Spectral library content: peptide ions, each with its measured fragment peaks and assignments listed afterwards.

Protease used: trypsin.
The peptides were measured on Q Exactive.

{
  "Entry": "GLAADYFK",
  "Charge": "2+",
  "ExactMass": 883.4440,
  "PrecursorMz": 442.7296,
  "msms": [[120.081, 0.24, "F immonium"], [129.066, 0.01], [129.102, 0.45, "y(1)-H2O"], [130.065, 0.03], [130.086, 0.10, "y(1)-NH3"], [136.076, 0.46, "Y immonium"], [141.102, 0.01], [143.082, 0.08, "int(AA)"], [143.118, 1.00, "a(2)"], [147.077, 0.01], [147.113, 0.18, "y(1)"], [155.081, 0.04], [155.118, 0.03], [156.077, 0.01], [157.097, 0.01], [157.133, 0.04, "int(LA-CO)"], [158.093, 0.03], [159.077, 0.01, "int(AD-CO)"], [159.092, 0.03], [169.097, 0.03], [169.133, 0.06], [171.113, 0.28, "b(2)"], [173.128, 0.03], [173.628, 0.04], [175.119, 0.09], [181.097, 0.01], [183.113, 0.03], [183.149, 0.05], [185.092, 0.01], [185.128, 0.01, "int(LA)"], [185.164, 0.05], [186.123, 0.04], [186.636, 0.01], [187.071, 0.02, "int(AD)"], [187.108, 0.03], [187.141, 0.01], [195.112, 0.05], [197.128, 0.06], [199.107, 0.03], [199.180, 0.01], [201.123, 0.08], [204.137, 0.03], [211.145, 0.02], [213.087, 0.04], [215.101, 0.02], [215.139, 0.05], [216.820, 0.08], [220.160, 0.01], [226.118, 0.02], [227.103, 0.01], [229.119, 0.03], [229.161, 0.04], [231.097, 0.01], [231.149, 0.01], [235.118, 0.03], [240.133, 0.03], [242.150, 0.04, "b(3)"], [249.160, 0.05], [251.103, 0.09, "int(DY-CO)"], [258.108, 0.30, "int(AAD)"], [258.141, 0.02], [262.688, 0.03], [275.676, 0.01], [276.172, 0.06, "y(2)-H2O"], [279.097, 0.05, "int(DY)"], [283.143, 0.07, "int(YF-CO)"], [286.147, 0.01], [287.151, 0.03], [294.181, 0.29, "y(2)"], [304.710, 0.01], [305.213, 0.06], [311.137, 0.03, "int(YF)"], [347.740, 0.02], [350.135, 0.08, "int(ADY)"], [360.155, 0.05], [390.267, 0.03], [393.177, 0.13], [406.291, 0.01], [416.262, 0.01], [421.172, 0.05, "int(AADY)"], [426.223, 0.03], [432.791, 0.04], [457.245, 0.14, "y(3)"], [495.221, 0.01], [508.255, 0.01], [513.316, 0.04], [516.315, 0.01], [540.248, 0.03], [572.273, 0.08, "y(4)"], [585.418, 0.01], [607.319, 0.08], [643.309, 0.10, "y(5)"], [658.383, 0.01], [666.349, 0.01], [676.371, 0.03], [684.367, 0.01], [714.345, 0.19, "y(6)"], [720.399, 0.04], [755.443, 0.02], [773.418, 0.01]]
}
Confidence in the match: high, 99%

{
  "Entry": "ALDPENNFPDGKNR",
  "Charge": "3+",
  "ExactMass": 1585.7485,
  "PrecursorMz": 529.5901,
  "msms": [[120.081, 0.31, "F immonium"], [129.066, 0.04], [129.102, 0.49], [130.050, 0.04], [130.087, 0.05], [132.081, 0.03], [136.075, 0.08], [147.113, 0.08], [155.081, 0.03], [157.134, 1.00, "a(2)"], [159.077, 0.03], [159.092, 0.03], [167.081, 0.03], [169.133, 0.06], [171.076, 0.03], [173.092, 0.03], [173.129, 0.04], [175.119, 0.18, "y(1)"], [181.061, 0.03], [183.112, 0.05], [185.092, 0.17, "int(DP-CO)"], [185.128, 0.36, "b(2)"], [185.165, 0.03], [186.125, 0.05, "int(GK)"], [187.144, 0.05], [189.087, 0.03], [195.075, 0.05], [197.129, 0.07], [199.073, 0.04], [199.108, 0.20, "int(PE-CO)"], [200.139, 0.05], [201.085, 0.04], [201.123, 0.07, "int(LD-CO)"], [212.066, 0.03], [212.103, 0.06], [213.086, 0.16, "int(DP)"], [215.138, 0.05], [217.082, 0.03], [218.150, 0.04], [221.129, 0.03], [226.082, 0.04, "int(EN-H2O)"], [226.119, 0.03], [227.102, 0.20, "int(PE)"], [229.093, 0.10, "int(NN)"], [229.119, 0.12, "int(LD)"], [234.124, 0.04], [237.643, 0.07, "y(4)++"], [240.134, 0.05], [243.135, 0.03], [244.092, 0.05, "int(EN)"], [244.130, 0.03], [244.165, 0.04], [260.140, 0.03], [270.109, 0.03, "int(PDG)"], [272.134, 0.06, "y(2)-NH3"], [289.162, 0.13, "y(2)"], [300.155, 0.10, "b(3)"], [324.120, 0.04, "int(DPE-H2O)"], [331.235, 0.03], [340.123, 0.05, "int(ENN-H2O)"], [341.147, 0.13, "int(PEN)"], [342.129, 0.07, "int(DPE)"], [343.683, 0.08, "y(6)++"], [358.139, 0.03, "int(ENN)"], [376.162, 0.04, "int(NNF)"], [398.204, 0.03, "int(PDGK)"], [410.170, 0.04], [427.196, 0.04], [429.874, 0.03, "y(11)+++"], [438.161, 0.07], [455.187, 0.15, "int(PENN)"], [456.183, 0.05], [457.250, 0.06, "y(4)-NH3"], [474.278, 0.67, "y(4)"], [531.261, 0.03, "y(9)++"], [553.188, 0.03], [557.232, 0.04], [570.214, 0.04], [571.305, 0.03], [572.283, 0.03, "y(5)-NH3"], [574.260, 0.06], [585.234, 0.03], [588.304, 0.04], [589.305, 0.15, "y(5)"], [595.782, 0.03, "y(10)++"], [602.253, 0.07, "int(PENNF)"], [635.796, 0.04, "y(11)-NH3++"], [644.301, 0.06, "y(11)++"], [668.352, 0.04, "y(6)-H2O"], [669.334, 0.09, "y(6)-NH3"], [686.357, 0.92, "y(6)"], [698.429, 0.03], [716.425, 0.04], [833.427, 0.16, "y(7)"], [930.439, 0.04, "y(8)-NH3"], [947.467, 0.09, "y(8)"], [1044.482, 0.06, "y(9)-NH3"], [1061.510, 0.12, "y(9)"], [1173.528, 0.03, "y(10)-NH3"], [1190.552, 0.04, "y(10)"]]
}
Confidence in the match: high, 99%

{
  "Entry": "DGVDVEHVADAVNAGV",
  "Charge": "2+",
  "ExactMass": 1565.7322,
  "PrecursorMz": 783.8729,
  "msms": [[120.081, 0.44], [126.055, 0.19], [129.102, 0.44], [133.086, 0.19], [136.076, 0.20], [152.056, 0.14], [158.092, 0.42, "int(NA-CO)"], [171.113, 0.14, "int(VA)"], [173.054, 0.14, "b(2)"], [175.108, 0.43, "y(2)"], [186.087, 0.84, "int(NA)"], [186.102, 0.17], [201.123, 0.14], [216.098, 0.12], [226.118, 0.16], [243.109, 0.18, "int(NAG)"], [244.130, 0.16, "a(3)"], [246.144, 0.15, "y(3)"], [256.129, 0.17], [272.124, 0.33, "b(3)"], [311.170, 0.14], [323.394, 0.11], [325.150, 0.14], [387.152, 0.21, "b(4)"], [395.152, 0.66], [409.169, 0.32], [481.201, 0.14, "int(DVEH)"], [486.212, 0.26, "b(5)"], [508.207, 0.12], [519.227, 0.14, "b(10)++"], [590.804, 0.14, "y(12)++"], [722.351, 0.21], [724.324, 0.17, "a(7)"], [752.321, 0.51, "b(7)"], [773.673, 0.12], [823.384, 0.14], [837.375, 0.22], [851.390, 0.49, "b(8)"], [922.428, 0.34, "b(9)"], [1019.438, 0.16, "b(10)-H2O"], [1037.451, 0.55, "b(10)"], [1108.487, 1.00, "b(11)"], [1207.566, 0.35, "b(12)"]]
}
Confidence in the match: high, 99%